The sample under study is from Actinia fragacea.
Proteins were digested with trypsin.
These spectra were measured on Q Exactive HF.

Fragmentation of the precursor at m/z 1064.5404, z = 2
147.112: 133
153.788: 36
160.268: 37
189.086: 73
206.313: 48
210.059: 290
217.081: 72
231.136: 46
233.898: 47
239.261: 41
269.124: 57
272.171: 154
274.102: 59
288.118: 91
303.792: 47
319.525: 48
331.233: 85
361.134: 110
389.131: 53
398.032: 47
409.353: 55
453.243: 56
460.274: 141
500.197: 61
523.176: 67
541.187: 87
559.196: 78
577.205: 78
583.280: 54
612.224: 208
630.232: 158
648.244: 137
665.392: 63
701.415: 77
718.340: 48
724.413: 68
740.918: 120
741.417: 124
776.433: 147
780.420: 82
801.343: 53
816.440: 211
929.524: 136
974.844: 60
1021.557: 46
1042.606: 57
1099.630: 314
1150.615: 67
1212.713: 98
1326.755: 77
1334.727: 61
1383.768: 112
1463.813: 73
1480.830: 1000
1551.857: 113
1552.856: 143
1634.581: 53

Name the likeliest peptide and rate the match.
STGDSEAPGNLGLLDQIEALK, probability 0.99

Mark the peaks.
147.11: y1
331.23: y3
460.27: y4
701.42: y6
816.44: y7
929.52: y8
1042.61: y9
1099.63: y10
1212.71: y11
1326.76: y12
1383.77: y13
1480.83: y14
740.92: y14++
1551.86: y15
776.43: y15++
189.09: b2
361.13: b4
577.21: b6
648.24: b7
1463.81: y14-NH3
559.20: b6-H2O
630.23: b7-H2O
217.08: int. SE
269.12: int. PGN
274.10: int. TGD
288.12: int. SEA
389.13: int. GDSE
741.42: y14++ iso1
1552.86: y15 iso1

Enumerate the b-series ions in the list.
b2, b4, b6 and b7.

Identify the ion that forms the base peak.
m/z 1480.830 represents y14, namely the last 14 residues (PGNLGLLDQIEALK), charge 1+.

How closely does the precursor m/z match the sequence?
Calculation gives m/z 1064.5420, hence an error of -1.5 ppm.

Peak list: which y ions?
y1, y3, y4, y6, y7, y8, y9, y10, y11, y12, y13, y14 and y15.